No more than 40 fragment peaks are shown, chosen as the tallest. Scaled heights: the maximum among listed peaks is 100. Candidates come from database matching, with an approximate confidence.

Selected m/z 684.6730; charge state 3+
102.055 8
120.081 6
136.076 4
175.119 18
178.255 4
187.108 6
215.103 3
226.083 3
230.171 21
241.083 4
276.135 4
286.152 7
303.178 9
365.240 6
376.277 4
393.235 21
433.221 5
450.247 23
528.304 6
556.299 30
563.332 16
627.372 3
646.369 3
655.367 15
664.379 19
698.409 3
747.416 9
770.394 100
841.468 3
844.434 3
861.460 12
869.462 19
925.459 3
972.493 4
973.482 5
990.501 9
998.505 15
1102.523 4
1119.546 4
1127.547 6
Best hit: (+229.16)-YYVDVEENM(+15.99)TLFQR (prob. 99%)
Modifications: a TMT 6/10/11-plex tag on the N-terminus and oxidation on M9; Molecular formula: C89[13C]4H139N20[15N]O29S; Calculated mass: 2050.9873 Da; Intensity explained: 93%; Bond coverage: 12 of 13; From protein: Thioredoxin domain protein (Dhaf_0241, B8G0P0); Taxon: Desulfitobacterium hafniense; Observed mass: 2050.997 Da; Residues the ladder does not order: N8-M9
Peak annotations: y1 = 175.119; y2 = 303.178; y3 = 450.247; y4 = 563.332; y5 = 664.379; y7 = 925.459; b1 = 393.235; b2 = 556.299; b3 = 655.367; b4 = 770.394; b5 = 869.462; b6 = 998.505; b7 = 1127.547; y2-NH3 = 286.152; y3-NH3 = 433.221; y5-H2O = 646.369; y6-CH4SO = 747.416; y7-CH4SO = 861.460; y8-CH4SO = 990.501; y9-CH4SO = 1119.546; a1 = 365.240; a2 = 528.304; a3 = 627.372; a5 = 841.468; internal VD-CO = 187.108; internal VD = 215.103; internal FQ = 276.135; imm. E = 102.055; imm. F = 120.081; imm. Y = 136.076; intact tag = 230.171

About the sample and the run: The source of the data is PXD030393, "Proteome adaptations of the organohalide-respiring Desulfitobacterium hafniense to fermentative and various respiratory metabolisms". Sample origin: Desulfitobacterium hafniense DCB-2. Sample conditions: strain: DCB-2; material: cells; extract: OFF-Gel peptide fraction; fraction: 01. Cleavage enzyme: trypsin. The instrument was Orbitrap Fusion Lumos, and the fragmentation method was HCD.